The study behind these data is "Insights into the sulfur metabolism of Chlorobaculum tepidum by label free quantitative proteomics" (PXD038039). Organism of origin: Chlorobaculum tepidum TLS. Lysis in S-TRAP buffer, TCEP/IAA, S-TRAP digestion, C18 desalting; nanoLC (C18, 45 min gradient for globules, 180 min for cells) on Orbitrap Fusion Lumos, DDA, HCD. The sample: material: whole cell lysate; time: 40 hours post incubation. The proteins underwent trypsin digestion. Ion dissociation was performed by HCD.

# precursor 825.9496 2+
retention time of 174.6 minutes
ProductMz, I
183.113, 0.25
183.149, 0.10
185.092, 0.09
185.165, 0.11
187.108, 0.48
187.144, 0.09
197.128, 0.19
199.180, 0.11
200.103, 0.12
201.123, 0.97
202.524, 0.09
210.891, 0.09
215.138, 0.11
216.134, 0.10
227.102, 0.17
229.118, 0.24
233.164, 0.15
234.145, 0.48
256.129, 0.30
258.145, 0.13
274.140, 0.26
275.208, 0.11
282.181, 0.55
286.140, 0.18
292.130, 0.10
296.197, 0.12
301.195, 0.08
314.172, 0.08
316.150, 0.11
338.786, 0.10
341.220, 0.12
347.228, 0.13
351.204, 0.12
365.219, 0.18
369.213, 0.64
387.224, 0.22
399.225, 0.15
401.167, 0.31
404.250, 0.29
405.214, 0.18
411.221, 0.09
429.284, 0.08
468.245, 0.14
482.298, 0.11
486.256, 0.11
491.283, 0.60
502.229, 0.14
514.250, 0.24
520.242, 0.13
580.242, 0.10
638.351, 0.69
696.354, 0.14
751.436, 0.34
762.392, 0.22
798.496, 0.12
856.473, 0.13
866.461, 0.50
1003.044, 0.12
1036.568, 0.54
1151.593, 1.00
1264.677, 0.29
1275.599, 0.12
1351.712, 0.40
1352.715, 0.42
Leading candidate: LSVSIDGLDIFSGISK (firm)
Mods: none; Monoisotopic mass: 1649.8876 Da; Precursor mass error: -1.8 ppm; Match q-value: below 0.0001; Organism: Chlorobaculum tepidum; Observed mass: 1649.885 Da; Residues whose order the peaks leave open: L1-S2, G7-L8, S15-K16
Fragment annotation: 234.145 [y2]; 347.228 [y3]; 404.250 [y4]; 491.283 [y5]; 638.351 [y6]; 751.436 [y7]; 866.461 [y8]; 1036.568 [y10]; 1151.593 [y11]; 1264.677 [y12]; 1351.712 [y13]; 201.123 [b2]; 387.224 [b4]; 216.134 [y2-H2O]; 183.113 [b2-H2O]; 282.181 [b3-H2O]; 369.213 [b4-H2O]; 482.298 [b5-H2O]; 187.108 [SV internal]; 229.118 [ID internal]; 256.129 [SVS-H2O internal]; 258.145 [SGI internal]; 274.140 [SVS internal]; 286.140 [IDG internal]; 292.130 [FSG internal]; 316.150 [SID internal]; 399.225 [IDGL internal]; 401.167 [DGLD internal]; 405.214 [IFSG internal]; 1352.715 [y13 isotope]